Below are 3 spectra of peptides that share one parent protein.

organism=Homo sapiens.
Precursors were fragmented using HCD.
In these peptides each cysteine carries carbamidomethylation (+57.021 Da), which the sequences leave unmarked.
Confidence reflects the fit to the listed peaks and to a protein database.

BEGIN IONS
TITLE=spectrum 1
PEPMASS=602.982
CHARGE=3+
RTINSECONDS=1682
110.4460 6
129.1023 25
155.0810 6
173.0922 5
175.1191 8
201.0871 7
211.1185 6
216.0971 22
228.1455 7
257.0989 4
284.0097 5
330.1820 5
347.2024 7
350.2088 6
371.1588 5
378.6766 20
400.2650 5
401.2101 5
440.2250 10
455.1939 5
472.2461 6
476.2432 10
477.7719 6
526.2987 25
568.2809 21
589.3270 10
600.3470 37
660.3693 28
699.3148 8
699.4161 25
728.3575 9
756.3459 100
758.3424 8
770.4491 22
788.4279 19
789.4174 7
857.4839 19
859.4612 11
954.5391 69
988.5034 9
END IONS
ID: ARPDAGMGPPSAVAERPK
Assignment confidence: secure, 99%
Other possibilities: none
Assignments:
- y3, 400.2650
- y5, 600.3470
- y6, 699.4161
- y6^2+, 350.2088
- y7, 770.4491
- y8, 857.4839
- y9, 954.5391
- y9^2+, 477.7719
- y10^2+, 526.2987
- b2, 228.1455
- b4, 440.2250
- b6, 568.2809
- b8, 756.3459
- b8^2+, 378.6766
- y1-18, 129.1023
- b2-17, 211.1185
- int. GP, 155.0810
- int. AE-28, 173.0922
- int. AE, 201.0871

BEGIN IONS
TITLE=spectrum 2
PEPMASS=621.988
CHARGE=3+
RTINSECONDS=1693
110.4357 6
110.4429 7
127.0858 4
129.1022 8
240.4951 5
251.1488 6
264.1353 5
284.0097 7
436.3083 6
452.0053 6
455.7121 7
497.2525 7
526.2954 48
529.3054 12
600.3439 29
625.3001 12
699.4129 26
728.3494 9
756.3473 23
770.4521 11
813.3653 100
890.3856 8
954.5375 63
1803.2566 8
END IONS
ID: GARPDAGMGPPSAVAERPK
Assignment confidence: secure, 99%
Other possibilities: none
Assignments:
- y4, 529.3054
- y5, 600.3439
- y6, 699.4129
- y7, 770.4521
- y9, 954.5375
- y10^2+, 526.2954
- b5, 497.2525
- b7, 625.3001
- b8, 756.3473
- b9, 813.3653
- b10^2+, 455.7121
- y1-18, 129.1022
- a8, 728.3494

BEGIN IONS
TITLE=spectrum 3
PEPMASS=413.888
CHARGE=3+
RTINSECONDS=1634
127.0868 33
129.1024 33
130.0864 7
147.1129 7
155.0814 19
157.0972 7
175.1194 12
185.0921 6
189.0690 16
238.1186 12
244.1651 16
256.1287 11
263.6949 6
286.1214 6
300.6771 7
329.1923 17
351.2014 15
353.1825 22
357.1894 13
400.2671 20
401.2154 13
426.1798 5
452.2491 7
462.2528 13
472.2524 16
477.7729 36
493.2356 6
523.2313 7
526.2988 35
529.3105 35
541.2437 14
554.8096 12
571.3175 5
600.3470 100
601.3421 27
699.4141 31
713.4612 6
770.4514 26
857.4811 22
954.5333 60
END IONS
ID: MGPPSAVAERPK
Assignment confidence: secure, 99%
Other possibilities: none
Assignments:
- y1, 147.1129
- y2, 244.1651
- y3, 400.2671
- y4, 529.3105
- y5, 600.3470
- y5^2+, 300.6771
- y6, 699.4141
- y7, 770.4514
- y8, 857.4811
- y9, 954.5333
- y9^2+, 477.7729
- y10^2+, 526.2988
- y10^3+, 351.2014
- y11^2+, 554.8096
- b2, 189.0690
- b3, 286.1214
- b6, 541.2437
- y1-18, 129.1024
- y1-17, 130.0864
- b6-18, 523.2313
- int. GP-28, 127.0868
- int. GP, 155.0814
- int. PS-28, 157.0972
- int. PS, 185.0921
- int. PSA-18, 238.1186
- int. PSA, 256.1287
- int. PPSA, 353.1825
- int. AER, 357.1894
- int. PPSAV, 452.2491

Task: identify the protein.
E3 ubiquitin-protein ligase Jade-2 (JADE2, Q9NQC1).

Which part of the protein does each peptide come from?
GARPDAGMGPPSAVAERPK (722-740), ARPDAGMGPPSAVAERPK (723-740), MGPPSAVAERPK (729-740).

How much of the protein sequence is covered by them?
19 of 790 residues; coverage 2%.